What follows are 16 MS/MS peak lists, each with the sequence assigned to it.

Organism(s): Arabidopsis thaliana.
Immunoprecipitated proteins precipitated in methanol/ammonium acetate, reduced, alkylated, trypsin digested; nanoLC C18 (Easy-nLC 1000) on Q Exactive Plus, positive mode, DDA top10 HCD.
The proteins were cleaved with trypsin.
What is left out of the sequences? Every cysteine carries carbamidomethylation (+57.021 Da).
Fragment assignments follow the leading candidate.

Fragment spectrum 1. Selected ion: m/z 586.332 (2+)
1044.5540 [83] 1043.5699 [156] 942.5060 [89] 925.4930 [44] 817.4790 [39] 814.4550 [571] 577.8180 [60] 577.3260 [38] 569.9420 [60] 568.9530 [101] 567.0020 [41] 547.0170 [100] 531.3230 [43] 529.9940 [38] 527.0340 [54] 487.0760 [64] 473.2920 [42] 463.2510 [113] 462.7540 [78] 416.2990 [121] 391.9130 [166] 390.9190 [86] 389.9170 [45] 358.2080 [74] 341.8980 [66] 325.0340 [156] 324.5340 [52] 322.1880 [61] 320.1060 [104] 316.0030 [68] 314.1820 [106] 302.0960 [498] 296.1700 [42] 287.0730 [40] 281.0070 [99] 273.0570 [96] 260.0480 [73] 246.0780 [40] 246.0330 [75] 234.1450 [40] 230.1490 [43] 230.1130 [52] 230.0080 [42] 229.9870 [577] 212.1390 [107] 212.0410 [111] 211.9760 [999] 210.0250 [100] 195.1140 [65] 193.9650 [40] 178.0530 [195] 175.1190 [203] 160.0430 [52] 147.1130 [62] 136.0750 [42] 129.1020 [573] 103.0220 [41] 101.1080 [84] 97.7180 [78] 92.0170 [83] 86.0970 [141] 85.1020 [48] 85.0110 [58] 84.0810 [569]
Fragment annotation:
mz,ion
814.4550,y6
84.0810,immonium K-NH3
175.1190,y1
1043.5699,y8
86.0970,immonium L/I
416.2990,y3
463.2510,y7-NH3 2+
212.1390,b2-H2O
942.5060,y7
101.1080,a1
462.7540,y7-H2O 2+
358.2080,b3
577.8180,prec-NH3 2+
925.4930,y7-NH3
531.3230,y4
230.1490,b2
577.3260,prec-H2O 2+
Sequence: KTQPWDIKR
Certainty: almost certain, 99%

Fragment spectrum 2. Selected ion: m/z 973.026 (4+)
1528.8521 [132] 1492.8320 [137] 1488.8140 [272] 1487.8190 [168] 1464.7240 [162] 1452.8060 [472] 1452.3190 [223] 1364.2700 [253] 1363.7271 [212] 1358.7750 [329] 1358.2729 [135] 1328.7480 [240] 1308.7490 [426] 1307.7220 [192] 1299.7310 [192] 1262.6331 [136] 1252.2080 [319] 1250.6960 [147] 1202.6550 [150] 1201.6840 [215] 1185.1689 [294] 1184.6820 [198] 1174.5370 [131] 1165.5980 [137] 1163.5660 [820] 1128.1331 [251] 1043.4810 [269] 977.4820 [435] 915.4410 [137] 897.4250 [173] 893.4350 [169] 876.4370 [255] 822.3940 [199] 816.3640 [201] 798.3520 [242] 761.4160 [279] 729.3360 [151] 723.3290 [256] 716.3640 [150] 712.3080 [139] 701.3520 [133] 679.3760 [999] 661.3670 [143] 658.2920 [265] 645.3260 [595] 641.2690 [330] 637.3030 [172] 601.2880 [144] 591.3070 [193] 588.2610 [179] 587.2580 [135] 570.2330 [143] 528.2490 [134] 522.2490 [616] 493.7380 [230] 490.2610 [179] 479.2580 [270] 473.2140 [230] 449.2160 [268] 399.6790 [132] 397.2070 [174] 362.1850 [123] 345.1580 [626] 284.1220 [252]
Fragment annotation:
mz,ion
345.1580,b3
645.3260,y6
1308.7490,y26 2+
641.2690,b6-NH3
1358.7750,y27 2+ isotope
1252.2080,y25 2+
479.2580,int PAAAAP
1043.4810,b11
658.2920,b6
284.1220,int PEG
798.3520,b8-H2O
473.2140,b4
1452.3190,y29 2+
1201.6840,y24 2+
816.3640,b8
1299.7310,y26-H2O 2+
397.2070,int PEGL
897.4250,b9-H2O
1487.8190,y30 2+
729.3360,b7
716.3640,y7
570.2330,b5-NH3
712.3080,b7-NH3
915.4410,b9
1358.2729,y27 2+
587.2580,b5
528.2490,int PEGLM
1528.8521,y31-NH3 2+
1174.5370,b12
Sequence: CALQNAASVAGMVLTTQAIVVDKPKPKAPAAAAPEGLMV
Certainty: highly likely, 90%

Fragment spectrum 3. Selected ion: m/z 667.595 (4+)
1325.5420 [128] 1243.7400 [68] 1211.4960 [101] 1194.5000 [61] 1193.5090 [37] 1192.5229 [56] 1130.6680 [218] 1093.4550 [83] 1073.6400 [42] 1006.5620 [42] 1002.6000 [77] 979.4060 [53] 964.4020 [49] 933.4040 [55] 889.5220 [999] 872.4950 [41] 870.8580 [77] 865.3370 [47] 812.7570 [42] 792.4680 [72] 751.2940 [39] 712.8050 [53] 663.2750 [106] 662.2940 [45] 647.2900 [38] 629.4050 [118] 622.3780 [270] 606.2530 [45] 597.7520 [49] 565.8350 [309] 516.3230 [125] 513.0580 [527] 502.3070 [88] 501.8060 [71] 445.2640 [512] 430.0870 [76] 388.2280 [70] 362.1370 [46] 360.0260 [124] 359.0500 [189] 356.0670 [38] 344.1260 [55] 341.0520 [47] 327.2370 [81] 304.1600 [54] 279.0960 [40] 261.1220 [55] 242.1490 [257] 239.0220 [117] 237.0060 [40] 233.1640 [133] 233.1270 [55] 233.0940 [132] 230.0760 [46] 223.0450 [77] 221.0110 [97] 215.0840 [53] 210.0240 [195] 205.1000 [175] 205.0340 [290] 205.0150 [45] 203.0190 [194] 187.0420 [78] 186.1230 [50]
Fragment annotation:
mz,ion
889.5220,y7
445.2640,y7 2+
565.8350,y10 2+
622.3780,y11 2+
242.1490,int IGA
1130.6680,y10
205.1000,a2
233.0940,b2
1325.5420,b11
516.3230,y4
629.4050,y5
663.2750,b11 2+
1211.4960,b10
502.3070,y8 2+ isotope
1002.6000,y8
792.4680,y6
501.8060,y8 2+
388.2280,y3
1243.7400,y11
344.1260,b3-H2O
933.4040,b8
261.1220,int PY
233.1270,int PY-CO
215.0840,b2-H2O
712.8050,b12 2+
362.1370,b3
230.0760,int DN
606.2530,b10 2+
1073.6400,y9
872.4950,y7-NH3
279.0960,int DY
Sequence: MTEVNRSDYDNVIGALPYLKVNR
Certainty: almost certain, 99%

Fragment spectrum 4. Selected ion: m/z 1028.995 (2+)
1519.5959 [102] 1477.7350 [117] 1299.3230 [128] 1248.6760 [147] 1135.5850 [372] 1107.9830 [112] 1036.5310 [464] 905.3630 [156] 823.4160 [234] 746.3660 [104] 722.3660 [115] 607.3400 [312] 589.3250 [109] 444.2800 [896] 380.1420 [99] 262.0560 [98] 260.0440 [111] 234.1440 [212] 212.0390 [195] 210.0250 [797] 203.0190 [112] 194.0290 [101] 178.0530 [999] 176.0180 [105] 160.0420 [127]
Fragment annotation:
mz,ion
444.2800,y4
1036.5310,y9
1135.5850,y10
607.3400,y5
823.4160,y7
234.1440,y2
905.3630,b9-NH3
1248.6760,y11
722.3660,y6
589.3250,y5-H2O
380.1420,int TDY
Sequence: GGDTSYNNLVNVTDYPLSK
Certainty: highly likely, 90%

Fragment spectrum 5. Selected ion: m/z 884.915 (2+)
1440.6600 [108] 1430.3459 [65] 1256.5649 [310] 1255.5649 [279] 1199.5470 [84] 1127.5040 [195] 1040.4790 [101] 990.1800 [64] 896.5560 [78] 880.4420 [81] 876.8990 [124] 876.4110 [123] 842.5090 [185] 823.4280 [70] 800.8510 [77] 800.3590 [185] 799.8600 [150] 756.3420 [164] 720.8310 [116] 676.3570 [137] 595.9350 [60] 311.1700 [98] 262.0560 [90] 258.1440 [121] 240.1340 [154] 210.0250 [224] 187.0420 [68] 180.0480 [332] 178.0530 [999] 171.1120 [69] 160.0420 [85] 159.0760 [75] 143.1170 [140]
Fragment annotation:
mz,ion
1256.5649,y12 isotope
1255.5649,y12
1127.5040,y10
800.3590,y16 2+ isotope
756.3420,y15 2+
240.1340,b3-H2O
799.8600,y16 2+
143.1170,a2
676.3570,y6
876.4110,prec-NH3 2+
258.1440,b3
720.8310,y14 2+
1440.6600,y14
1040.4790,y9
311.1700,b4-H2O
880.4420,y8
159.0760,int SA
823.4280,y7
171.1120,b2
Sequence: GISAGQGASCGFGMRGQK
Certainty: almost certain, 99%

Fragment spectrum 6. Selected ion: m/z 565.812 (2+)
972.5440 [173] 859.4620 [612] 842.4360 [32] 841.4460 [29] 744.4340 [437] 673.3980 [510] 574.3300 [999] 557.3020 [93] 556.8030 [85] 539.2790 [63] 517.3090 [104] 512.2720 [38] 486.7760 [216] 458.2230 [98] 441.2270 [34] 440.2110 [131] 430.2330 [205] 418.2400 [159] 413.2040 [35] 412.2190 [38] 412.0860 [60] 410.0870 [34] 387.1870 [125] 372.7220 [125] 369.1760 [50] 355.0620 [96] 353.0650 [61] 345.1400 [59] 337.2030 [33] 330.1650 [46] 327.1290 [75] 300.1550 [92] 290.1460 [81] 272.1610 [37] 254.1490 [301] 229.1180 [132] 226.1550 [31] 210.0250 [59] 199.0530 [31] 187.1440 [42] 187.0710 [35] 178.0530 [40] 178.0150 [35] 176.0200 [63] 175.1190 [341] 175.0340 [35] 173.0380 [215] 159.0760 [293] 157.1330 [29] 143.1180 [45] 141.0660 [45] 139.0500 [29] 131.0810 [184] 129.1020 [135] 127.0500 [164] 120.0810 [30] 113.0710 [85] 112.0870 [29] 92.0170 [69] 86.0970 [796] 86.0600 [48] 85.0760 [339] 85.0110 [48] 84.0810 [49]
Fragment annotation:
mz,ion
574.3300,y5
86.0970,immonium L/I
859.4620,y8
673.3980,y6
744.4340,y7
175.1190,y1
254.1490,b3-H2O
159.0760,b2
486.7760,y9 2+
430.2330,y8 2+
131.0810,a2
972.5440,y9
418.2400,y3
229.1180,int LD
440.2110,b5-H2O
387.1870,b4
372.7220,y7 2+
517.3090,y4
458.2230,b5
557.3020,prec-H2O 2+ isotope
300.1550,int LDA
556.8030,prec-H2O 2+
290.1460,y2
539.2790,b6-H2O
369.1760,b4-H2O
84.0810,immonium K-NH3
330.1650,int TLD
141.0660,b2-H2O
272.1610,b3
187.0710,int DA
337.2030,y6 2+
842.4360,y8-NH3
112.0870,immonium R-NH3
841.4460,y8-H2O
Sequence: GTLDAVGVKDR
Certainty: almost certain, 99%

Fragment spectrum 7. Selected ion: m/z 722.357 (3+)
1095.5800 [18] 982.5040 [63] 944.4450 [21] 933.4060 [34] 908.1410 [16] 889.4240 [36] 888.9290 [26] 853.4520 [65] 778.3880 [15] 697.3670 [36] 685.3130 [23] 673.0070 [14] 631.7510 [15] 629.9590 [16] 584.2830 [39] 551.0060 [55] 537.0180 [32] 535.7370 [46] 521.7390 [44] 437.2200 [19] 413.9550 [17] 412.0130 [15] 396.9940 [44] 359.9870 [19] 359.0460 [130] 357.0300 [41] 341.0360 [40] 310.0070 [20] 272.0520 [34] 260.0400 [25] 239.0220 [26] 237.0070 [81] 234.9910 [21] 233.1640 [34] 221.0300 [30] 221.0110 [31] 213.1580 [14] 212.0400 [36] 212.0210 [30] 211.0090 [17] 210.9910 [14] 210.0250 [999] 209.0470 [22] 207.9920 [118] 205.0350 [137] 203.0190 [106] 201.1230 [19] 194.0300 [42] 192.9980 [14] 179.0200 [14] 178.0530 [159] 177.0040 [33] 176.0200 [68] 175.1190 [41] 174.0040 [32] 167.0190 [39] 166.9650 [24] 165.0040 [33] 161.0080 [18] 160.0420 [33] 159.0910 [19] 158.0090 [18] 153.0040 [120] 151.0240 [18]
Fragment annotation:
mz,ion
853.4520,y7
982.5040,y8
535.7370,b8 2+
175.1190,y1
584.2830,y4
697.3670,y5
889.4240,y14 2+ isotope
933.4060,b7
233.1640,a2
888.9290,y14 2+
685.3130,b11 2+
944.4450,y15-NH3 2+
437.2200,y3
1095.5800,y9
Sequence: IFQHEYDHLEGVLFFDR
Certainty: highly likely, 90%

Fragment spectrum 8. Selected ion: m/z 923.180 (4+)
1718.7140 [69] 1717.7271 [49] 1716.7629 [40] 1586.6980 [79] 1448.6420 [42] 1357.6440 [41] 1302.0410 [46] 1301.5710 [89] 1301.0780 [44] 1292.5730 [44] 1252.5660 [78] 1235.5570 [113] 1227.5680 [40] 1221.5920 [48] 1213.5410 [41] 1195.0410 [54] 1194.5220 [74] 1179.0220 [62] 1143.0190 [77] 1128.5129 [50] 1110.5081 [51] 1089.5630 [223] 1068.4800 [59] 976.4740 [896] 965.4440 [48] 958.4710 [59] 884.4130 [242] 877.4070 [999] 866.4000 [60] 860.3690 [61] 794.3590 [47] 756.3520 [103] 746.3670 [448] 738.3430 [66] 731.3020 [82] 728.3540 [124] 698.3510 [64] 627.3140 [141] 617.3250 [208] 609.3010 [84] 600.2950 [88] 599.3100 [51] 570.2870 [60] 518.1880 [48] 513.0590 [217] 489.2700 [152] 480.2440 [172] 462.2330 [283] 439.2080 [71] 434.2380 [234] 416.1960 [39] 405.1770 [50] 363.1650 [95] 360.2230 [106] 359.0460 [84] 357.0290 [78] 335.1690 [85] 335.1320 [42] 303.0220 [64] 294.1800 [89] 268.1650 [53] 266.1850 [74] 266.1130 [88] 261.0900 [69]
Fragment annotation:
mz,ion
877.4070,y7
976.4740,y8
746.3670,y6
462.2330,b5-H2O
884.4130,b8
1089.5630,y9
617.3250,y5
480.2440,b5
489.2700,y4
627.3140,b6
728.3540,y6-H2O
1235.5570,b21 2+
360.2230,y3
756.3520,b7
363.1650,b4-H2O
1301.5710,b22 2+ isotope
294.1800,int PPV
266.1130,b3-H2O
600.2950,y5-NH3
609.3010,b6-H2O
439.2080,y7 2+
261.0900,int EM
738.3430,b7-H2O
698.3510,int PPVFEQ
866.4000,b8-H2O
1068.4800,b18 2+
958.4710,y8-H2O
1110.5081,b10
599.3100,y5-H2O
405.1770,int FEQ
518.1880,int MEQE
1301.0780,b22 2+
335.1320,int YGN
416.1960,int GNML
Sequence: EGPPVFEQPEMTYEKLMEYGNMLVMEQENVK
Certainty: highly likely, 90%

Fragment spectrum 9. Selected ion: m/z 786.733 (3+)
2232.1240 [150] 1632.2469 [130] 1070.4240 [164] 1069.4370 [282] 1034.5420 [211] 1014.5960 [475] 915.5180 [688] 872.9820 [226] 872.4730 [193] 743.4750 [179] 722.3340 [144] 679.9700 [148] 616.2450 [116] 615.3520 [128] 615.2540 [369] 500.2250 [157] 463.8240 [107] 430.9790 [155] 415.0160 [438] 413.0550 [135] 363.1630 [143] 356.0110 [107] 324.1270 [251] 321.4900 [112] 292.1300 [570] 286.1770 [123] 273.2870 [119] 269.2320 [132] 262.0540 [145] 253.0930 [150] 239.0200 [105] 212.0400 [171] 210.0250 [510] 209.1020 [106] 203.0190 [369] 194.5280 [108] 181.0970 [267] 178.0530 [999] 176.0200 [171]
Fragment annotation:
mz,ion
915.5180,y8
292.1300,b2
1014.5960,y9
615.2540,b5
1069.4370,b9
872.9820,y15 2+ isotope
872.4730,y15 2+
743.4750,y6
500.2250,b4
722.3340,b12 2+
363.1630,b3
Sequence: YQAHDPDNQFKVGDVVRLEK
Certainty: highly likely, 90%

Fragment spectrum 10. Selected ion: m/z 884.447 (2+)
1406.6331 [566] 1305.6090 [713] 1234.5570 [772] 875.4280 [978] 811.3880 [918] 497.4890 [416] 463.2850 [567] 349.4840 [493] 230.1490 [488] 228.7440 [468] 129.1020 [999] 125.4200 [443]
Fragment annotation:
mz,ion
129.1020,y1-H2O
875.4280,prec-H2O 2+
811.3880,b15 2+
1234.5570,b11
1305.6090,b12
463.2850,y4
1406.6331,b13
230.1490,int TK
Sequence: FTQETREEAAAATKSK
Certainty: highly likely, 90%

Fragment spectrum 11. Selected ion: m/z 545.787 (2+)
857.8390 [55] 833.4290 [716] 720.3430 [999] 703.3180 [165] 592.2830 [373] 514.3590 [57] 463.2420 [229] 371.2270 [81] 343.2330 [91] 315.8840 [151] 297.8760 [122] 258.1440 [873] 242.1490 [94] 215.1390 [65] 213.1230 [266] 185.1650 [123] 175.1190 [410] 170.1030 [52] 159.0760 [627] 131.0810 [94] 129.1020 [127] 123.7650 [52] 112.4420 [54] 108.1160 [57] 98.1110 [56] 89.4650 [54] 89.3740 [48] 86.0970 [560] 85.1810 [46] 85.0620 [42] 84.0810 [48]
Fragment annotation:
mz,ion
720.3430,y5
258.1440,b3
833.4290,y6
159.0760,b2
86.0970,immonium L/I
175.1190,y1
592.2830,y4
463.2420,y3
703.3180,y5-NH3
242.1490,int IQ
131.0810,a2
343.2330,a4
371.2270,b4
84.0810,immonium K-NH3
Sequence: TGVIQECKR
Certainty: almost certain, 99%

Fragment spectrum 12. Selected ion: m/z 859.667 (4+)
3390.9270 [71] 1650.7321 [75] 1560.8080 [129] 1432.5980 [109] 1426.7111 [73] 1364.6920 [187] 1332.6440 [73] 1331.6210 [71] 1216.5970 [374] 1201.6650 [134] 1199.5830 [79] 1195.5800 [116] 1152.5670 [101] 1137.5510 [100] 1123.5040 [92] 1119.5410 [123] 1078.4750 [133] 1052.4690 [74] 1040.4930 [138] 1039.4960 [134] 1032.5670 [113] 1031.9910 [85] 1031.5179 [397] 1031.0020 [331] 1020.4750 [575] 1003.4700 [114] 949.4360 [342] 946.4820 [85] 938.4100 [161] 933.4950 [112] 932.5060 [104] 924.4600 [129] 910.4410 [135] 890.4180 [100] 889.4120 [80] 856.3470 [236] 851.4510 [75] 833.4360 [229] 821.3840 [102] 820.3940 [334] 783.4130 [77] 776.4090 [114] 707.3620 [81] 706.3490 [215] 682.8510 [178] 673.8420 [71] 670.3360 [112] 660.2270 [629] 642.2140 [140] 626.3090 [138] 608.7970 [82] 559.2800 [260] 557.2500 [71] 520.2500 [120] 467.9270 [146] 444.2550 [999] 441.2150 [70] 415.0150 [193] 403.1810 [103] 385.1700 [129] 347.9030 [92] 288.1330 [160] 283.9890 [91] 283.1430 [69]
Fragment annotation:
mz,ion
444.2550,y4
660.2270,int PEGCTD
1020.4750,y9
1216.5970,y11
949.4360,y8
820.3940,y7
559.2800,y5
706.3490,y6
1364.6920,b13
682.8510,b13 2+
938.4100,y17 2+
288.1330,b3-H2O
626.3090,b12 2+
910.4410,b9
1560.8080,b15
385.1700,int DPTA
1119.5410,y10
608.7970,y11 2+
673.8420,b13-H2O 2+
1331.6210,y12
Sequence: GTFYGKGAQQVNLPVPEGCTDPVAENFDPTAR
Certainty: highly likely, 90%

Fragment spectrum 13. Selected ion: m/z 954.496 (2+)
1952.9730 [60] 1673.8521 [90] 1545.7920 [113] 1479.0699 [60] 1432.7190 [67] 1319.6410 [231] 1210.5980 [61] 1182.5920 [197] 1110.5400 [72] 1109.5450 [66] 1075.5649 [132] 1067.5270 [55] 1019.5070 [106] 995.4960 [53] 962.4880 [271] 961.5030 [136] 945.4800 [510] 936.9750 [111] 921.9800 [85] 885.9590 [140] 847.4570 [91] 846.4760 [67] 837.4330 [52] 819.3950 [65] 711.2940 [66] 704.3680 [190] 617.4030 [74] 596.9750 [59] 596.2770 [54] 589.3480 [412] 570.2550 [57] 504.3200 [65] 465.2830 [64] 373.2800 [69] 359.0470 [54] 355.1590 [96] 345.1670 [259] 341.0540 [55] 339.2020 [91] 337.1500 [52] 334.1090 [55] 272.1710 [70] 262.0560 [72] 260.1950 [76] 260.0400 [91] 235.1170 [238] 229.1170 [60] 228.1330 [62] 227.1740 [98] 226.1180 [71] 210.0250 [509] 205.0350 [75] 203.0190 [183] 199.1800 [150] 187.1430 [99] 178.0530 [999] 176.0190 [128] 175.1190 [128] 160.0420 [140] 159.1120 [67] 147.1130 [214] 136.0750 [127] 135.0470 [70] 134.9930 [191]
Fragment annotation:
mz,ion
945.4800,prec-H2O 2+
589.3480,b5
345.1670,b3-H2O
235.1170,b2
1319.6410,b11
1182.5920,y10
704.3680,y6
885.9590,y15 2+
175.1190,y1
136.0750,immonium Y
1545.7920,y13
1019.5070,y9
339.2020,int PQL
1673.8521,y14
272.1710,y2
1432.7190,y12
819.3950,y7
837.4330,y14 2+
Sequence: HPQLLHYSIDDGFLPR
Certainty: almost certain, 99%

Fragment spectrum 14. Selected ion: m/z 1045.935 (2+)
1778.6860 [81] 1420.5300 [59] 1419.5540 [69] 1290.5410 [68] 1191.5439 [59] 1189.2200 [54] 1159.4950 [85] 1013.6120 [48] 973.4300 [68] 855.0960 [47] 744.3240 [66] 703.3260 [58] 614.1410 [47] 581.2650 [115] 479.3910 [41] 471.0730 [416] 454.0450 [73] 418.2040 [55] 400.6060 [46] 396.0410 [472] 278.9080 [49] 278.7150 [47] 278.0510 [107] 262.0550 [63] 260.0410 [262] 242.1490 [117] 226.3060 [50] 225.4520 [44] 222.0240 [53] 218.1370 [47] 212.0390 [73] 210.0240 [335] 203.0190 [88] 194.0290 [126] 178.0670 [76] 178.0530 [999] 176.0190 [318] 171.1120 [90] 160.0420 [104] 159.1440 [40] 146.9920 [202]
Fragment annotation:
mz,ion
242.1490,b3
581.2650,y4
171.1120,b2
1159.4950,y9
1778.6860,y14
973.4300,y7
1290.5410,y10
744.3240,y5
418.2040,y3
Sequence: AVAADDEEMDATQYYENR
Certainty: highly likely, 90%

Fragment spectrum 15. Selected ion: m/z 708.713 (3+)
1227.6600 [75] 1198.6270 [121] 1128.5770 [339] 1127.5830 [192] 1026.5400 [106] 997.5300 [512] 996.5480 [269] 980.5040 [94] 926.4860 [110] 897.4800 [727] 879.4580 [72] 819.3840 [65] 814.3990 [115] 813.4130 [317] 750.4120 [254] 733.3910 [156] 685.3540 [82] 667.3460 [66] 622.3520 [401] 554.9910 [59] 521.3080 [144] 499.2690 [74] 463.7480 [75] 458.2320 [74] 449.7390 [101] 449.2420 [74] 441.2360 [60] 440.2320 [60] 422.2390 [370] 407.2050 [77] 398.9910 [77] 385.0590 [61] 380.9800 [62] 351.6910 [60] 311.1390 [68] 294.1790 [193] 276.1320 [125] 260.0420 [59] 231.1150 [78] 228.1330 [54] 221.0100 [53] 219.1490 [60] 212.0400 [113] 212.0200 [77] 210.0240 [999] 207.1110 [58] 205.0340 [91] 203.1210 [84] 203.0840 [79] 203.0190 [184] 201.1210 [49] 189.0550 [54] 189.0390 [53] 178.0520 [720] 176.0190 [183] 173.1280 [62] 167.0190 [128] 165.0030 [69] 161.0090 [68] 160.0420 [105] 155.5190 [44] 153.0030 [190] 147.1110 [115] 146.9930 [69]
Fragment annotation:
mz,ion
897.4800,y8
997.5300,b9
622.3520,y6
422.2390,y4
1128.5770,b10
813.4130,b7
996.5480,y9
750.4120,y7
294.1790,y2
1127.5830,y10
733.3910,y7-NH3
521.3080,y5
276.1320,int FQ
1198.6270,y11
147.1110,y1
926.4860,b8
980.5040,b9-NH3
203.1210,int MV-CO
685.3540,b6
203.0840,int AM
231.1150,int MV
407.2050,b7 2+
1227.6600,b11
463.7480,b8 2+
449.2420,y8 2+
499.2690,b9 2+
879.4580,y8-H2O
667.3460,b6-H2O
173.1280,int TV-CO
440.2320,y8-H2O 2+
228.1330,int VGA
201.1210,int TV
Sequence: VKEEAQQLAMVFQTVGAFK
Certainty: almost certain, 99%

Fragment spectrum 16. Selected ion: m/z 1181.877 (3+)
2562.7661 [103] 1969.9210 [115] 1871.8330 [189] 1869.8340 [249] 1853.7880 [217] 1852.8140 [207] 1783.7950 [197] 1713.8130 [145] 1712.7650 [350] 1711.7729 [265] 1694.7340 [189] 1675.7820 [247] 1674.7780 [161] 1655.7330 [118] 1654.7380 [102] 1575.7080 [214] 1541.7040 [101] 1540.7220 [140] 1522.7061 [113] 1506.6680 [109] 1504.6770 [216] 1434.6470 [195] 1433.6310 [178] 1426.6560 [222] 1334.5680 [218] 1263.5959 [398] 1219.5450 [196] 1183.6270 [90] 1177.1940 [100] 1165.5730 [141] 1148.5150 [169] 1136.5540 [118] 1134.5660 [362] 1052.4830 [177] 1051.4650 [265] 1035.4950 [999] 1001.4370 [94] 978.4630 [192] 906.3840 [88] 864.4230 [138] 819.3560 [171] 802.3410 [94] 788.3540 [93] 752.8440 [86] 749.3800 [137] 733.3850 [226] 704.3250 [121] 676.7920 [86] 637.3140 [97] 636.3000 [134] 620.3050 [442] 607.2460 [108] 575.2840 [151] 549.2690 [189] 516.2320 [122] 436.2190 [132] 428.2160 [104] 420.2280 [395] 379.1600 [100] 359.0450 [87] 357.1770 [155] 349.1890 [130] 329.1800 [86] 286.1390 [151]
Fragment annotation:
mz,ion
1035.4950,y10
620.3050,y6
1263.5959,y12
420.2280,y4
1134.5660,y11
1712.7650,y16 isotope
1711.7729,y16
1869.8340,y18
1675.7820,b16 isotope
733.3850,y7
1426.6560,y13
1334.5680,b12
1504.6770,b14
1575.7080,b15
1852.8140,y18-NH3
1219.5450,b11
978.4630,y9
1871.8330,b19-H2O
1694.7340,y16-NH3
549.2690,y5
1433.6310,b13
819.3560,b7
1148.5150,b10
1674.7780,b16
357.1770,int ADVA
286.1390,int ADV
575.2840,b5
1540.7220,y14
864.4230,y8
349.1890,y3
704.3250,b6
1655.7330,y15 isotope
1522.7061,y14-H2O
1654.7380,y15
802.3410,b7-NH3
788.3540,b15 2+
906.3840,b8
329.1800,int AAVS
752.8440,b14 2+
Sequence: MSKEVEDSELADVAAVSAGNNYEVGNMIAEAMAK
Certainty: almost certain, 99%